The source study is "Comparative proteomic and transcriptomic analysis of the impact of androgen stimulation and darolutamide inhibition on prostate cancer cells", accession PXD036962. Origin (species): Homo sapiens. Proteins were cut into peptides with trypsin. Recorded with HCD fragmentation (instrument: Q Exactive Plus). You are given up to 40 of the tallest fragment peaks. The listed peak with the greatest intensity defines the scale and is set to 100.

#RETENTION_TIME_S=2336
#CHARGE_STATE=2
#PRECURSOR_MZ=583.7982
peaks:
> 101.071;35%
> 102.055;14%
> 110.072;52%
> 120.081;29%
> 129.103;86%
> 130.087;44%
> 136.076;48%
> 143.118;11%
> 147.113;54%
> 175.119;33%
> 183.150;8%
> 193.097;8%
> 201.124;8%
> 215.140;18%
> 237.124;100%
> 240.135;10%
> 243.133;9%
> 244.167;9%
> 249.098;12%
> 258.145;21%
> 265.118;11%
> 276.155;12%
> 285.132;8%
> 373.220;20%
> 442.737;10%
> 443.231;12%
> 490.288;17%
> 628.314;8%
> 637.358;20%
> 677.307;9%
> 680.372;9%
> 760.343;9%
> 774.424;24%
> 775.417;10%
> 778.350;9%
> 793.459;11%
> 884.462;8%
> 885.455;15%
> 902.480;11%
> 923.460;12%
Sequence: TYQHFTLEK (99%)
Calculated mass: 1165.5768 Da | Precursor error: +4.3 ppm | Explained intensity: 79% | Cleavages seen: 7 of 8 | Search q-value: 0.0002 | Source protein: Alpha-1,3-mannosyl-glycoprotein 4-beta-N-acetylglucosaminyltransferase B (MGAT4B, Q9UQ53) | Neutral mass: 1165.582 Da | Order not fixed by the main ion series: T1-Y2
Fragment ions:
- immonium Q, 101.071
- immonium E, 102.055
- immonium H, 110.072
- immonium F, 120.081
- y(1)-H2O, 129.103
- y(1)-NH3, 130.087
- immonium Y, 136.076
- y(1), 147.113
- TL internal, 215.140
- a(2), 237.124
- LE internal, 243.133
- y(2)-H2O, 258.145
- b(2), 265.118
- y(2), 276.155
- y(7)-H2O++, 442.737
- y(7)-NH3++, 443.231
- y(4), 490.288
- y(5), 637.358
- b(5), 677.307
- b(6)-H2O, 760.343
- y(6), 774.424
- b(6), 778.350
- y(7)-H2O, 884.462
- y(7)-NH3, 885.455
- y(7), 902.480